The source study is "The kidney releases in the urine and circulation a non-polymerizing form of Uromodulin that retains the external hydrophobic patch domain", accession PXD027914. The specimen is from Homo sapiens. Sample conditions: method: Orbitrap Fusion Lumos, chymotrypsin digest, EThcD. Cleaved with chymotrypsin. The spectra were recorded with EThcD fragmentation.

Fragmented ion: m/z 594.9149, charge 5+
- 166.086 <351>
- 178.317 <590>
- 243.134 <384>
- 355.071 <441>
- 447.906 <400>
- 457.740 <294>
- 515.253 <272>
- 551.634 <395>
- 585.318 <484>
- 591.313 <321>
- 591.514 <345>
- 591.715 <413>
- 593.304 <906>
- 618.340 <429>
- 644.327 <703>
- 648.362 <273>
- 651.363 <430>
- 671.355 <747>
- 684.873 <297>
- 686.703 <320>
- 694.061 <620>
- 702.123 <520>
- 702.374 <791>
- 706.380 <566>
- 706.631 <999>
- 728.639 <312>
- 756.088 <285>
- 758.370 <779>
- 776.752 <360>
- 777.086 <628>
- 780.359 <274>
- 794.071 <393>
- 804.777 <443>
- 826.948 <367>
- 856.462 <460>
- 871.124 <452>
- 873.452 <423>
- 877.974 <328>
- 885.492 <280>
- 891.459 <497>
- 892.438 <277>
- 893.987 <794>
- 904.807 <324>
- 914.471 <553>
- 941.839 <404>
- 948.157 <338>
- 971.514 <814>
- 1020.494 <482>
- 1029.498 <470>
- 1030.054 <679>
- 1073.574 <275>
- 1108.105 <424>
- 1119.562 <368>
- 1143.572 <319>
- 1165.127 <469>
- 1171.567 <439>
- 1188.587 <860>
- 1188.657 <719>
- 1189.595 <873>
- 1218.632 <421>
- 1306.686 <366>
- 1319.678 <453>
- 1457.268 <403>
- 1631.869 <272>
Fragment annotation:
m/z 166.086: y1 +F
m/z 780.359: y7
m/z 1020.494: z9
m/z 1119.562: z10 +V
m/z 1218.632: z11 +V
m/z 1319.678: z12 +T
m/z 893.987: z16++
m/z 648.362: z17+++ +R
m/z 686.703: z18+++ +D
m/z 776.752: z20+++ +NR
m/z 871.124: z23+++ +DPA
m/z 904.807: z24+++ +T
m/z 243.134: b2 +IE
m/z 644.327: c6
m/z 758.370: c7 +N
m/z 914.471: c8 +R
m/z 457.740: c8++
m/z 1029.498: c9 +D
m/z 515.253: c9++
m/z 593.304: c10++ +R
m/z 671.355: c11++ +R
m/z 447.906: c11+++
m/z 826.948: c14++ +TPI
m/z 551.634: c14+++
m/z 585.318: c15+++ +T
m/z 618.340: c16+++ +V
m/z 651.363: c17+++ +V
m/z 694.061: c18+++ +K
m/z 804.777: c21+++ +QGF
m/z 1631.869: z15+H
m/z 591.313: precursor-H2O^5
m/z 591.514: precursor-NH3^5
m/z 591.715: precursor-NH3^5 M+1
m/z 777.086: z20+++ M+1
Proposed peptide: IETDPANRDRRTPITVVKQGFEPPSF, very high, 99%
Mods: none | Molecular formula: C131H208N38O41 | Precursor mass error: +0.7 ppm | Explained intensity: 51% | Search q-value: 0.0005 | Measured neutral mass: 2969.538 Da | Order not fixed by the main ion series: I1-E2, D4-A6, T12-I14, G20-F21, E22-S25